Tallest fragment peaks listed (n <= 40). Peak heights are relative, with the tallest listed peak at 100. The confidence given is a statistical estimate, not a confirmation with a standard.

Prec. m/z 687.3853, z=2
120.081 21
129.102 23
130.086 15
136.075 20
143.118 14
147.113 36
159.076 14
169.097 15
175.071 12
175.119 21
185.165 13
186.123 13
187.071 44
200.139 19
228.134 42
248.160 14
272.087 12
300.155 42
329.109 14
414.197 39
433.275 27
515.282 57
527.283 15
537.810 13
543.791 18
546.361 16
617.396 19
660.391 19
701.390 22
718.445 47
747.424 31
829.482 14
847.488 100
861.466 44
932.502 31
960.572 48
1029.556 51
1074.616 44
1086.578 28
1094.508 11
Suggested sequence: DALNIETAIK[+57.0215]TK
Posterior probability: 0.90
Calculated monoisotopic mass: 1372.7562 Da | Explained intensity: 57% | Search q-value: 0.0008 | Order not shown by the fragments: D1-A2
Fragment annotation:
ion	m/z
y(1)	147.113
y(2)	248.160
y(3)	433.275
y(4)	546.361
y(5)	617.396
y(6)	718.445
y(7)	847.488
y(8)	960.572
y(9)	1074.616
y(9)^2	537.810
b(2)	187.071
b(3)	300.155
b(4)	414.197
b(5)	527.283
y(1)-H2O	129.102
y(1)-NH3	130.086
y(7)-H2O	829.482
a(2)	159.076
internal-LN-CO	200.139
internal-LN	228.134

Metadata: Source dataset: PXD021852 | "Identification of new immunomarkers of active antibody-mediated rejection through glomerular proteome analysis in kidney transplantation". Species sampled: Homo sapiens. The sample: material: laser-microdissected glomeruli from FFPE kidney allograft biopsy. The protease here was trypsin. Source instrument: Orbitrap Fusion Lumos.